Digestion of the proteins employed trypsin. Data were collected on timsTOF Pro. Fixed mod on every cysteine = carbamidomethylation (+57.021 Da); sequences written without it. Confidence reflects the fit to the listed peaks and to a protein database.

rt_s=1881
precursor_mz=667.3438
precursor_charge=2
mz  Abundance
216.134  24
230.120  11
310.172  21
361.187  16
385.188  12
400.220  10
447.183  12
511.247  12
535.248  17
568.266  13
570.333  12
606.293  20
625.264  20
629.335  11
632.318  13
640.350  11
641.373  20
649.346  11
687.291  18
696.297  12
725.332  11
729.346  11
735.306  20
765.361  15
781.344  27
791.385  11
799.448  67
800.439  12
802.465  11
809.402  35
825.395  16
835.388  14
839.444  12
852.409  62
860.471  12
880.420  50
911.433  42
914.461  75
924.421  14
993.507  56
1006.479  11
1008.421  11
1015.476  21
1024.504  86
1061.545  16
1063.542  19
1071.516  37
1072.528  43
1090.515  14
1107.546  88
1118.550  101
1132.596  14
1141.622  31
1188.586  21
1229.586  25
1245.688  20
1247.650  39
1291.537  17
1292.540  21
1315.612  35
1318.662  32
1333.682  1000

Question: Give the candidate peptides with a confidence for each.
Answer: SKGFDGTAFIYK [99%]

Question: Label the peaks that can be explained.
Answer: b2 = 216.134, y2 = 310.172, y7²⁺ = 400.220, b5 = 535.248, y4 = 570.333, y5 = 641.373, y7 = 799.448, b9 = 911.433, y8 = 914.461, b10 = 1024.504, y9 = 1061.545, y10 = 1118.550, precursor = 1333.682

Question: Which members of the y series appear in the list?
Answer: y2, y4, y5, y7, y8, y9 and y10.

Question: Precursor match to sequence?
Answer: Referenced to the computed m/z of 667.3430, the error is +1.2 ppm.

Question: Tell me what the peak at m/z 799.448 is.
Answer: The signal at m/z 799.448 is annotated y7: the last 7 residues (GTAFIYK), charge 1+.